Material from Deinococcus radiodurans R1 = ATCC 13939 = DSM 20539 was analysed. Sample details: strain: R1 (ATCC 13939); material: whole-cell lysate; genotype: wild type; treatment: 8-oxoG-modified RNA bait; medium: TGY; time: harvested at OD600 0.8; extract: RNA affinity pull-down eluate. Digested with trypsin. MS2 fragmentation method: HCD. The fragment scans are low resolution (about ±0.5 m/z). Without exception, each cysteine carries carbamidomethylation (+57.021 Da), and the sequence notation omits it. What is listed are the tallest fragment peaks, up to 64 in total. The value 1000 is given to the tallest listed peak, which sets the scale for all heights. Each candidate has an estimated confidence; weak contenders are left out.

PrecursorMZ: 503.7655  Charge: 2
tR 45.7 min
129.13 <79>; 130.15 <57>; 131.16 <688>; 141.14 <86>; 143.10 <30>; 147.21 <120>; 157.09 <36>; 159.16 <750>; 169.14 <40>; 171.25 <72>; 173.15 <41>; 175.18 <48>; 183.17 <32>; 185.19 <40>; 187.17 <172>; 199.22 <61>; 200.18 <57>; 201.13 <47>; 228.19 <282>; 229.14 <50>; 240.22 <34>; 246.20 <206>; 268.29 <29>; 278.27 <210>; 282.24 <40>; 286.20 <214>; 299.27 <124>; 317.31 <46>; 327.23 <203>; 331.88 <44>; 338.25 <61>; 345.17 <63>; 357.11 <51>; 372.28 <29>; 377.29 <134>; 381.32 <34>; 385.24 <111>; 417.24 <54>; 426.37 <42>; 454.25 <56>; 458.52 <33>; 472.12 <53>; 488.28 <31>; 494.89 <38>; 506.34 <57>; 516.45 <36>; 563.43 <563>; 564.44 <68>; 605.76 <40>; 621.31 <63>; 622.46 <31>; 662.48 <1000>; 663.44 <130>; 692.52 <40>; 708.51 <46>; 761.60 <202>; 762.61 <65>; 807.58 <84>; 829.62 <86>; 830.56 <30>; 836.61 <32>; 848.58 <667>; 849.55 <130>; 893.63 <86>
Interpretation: SASVVGEVMK
Conf.: firm
Modifications: none; Formula: C42H75N11O15S; Theoretical neutral mass: 1005.5165 Da; Explained intensity: 71%; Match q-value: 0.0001; Taxon: Deinococcus radiodurans; Measured neutral mass: 1005.516 Da
Fragment assignments:
147.21 → y1
278.27 → y2
377.29 → y3
506.34 → y4
563.43 → y5
282.24 → y5 2+
662.48 → y6
761.60 → y7
381.32 → y7 2+
848.58 → y8
159.16 → b2
246.20 → b3
488.28 → y4-H2O
141.14 → b2-H2O
228.19 → b3-H2O
327.23 → b4-H2O
426.37 → b5-H2O
131.16 → a2
317.31 → a4
494.89 → prec-H2O 2+
564.44 → y5 M+1
663.44 → y6 M+1
762.61 → y7 M+1
849.55 → y8 M+1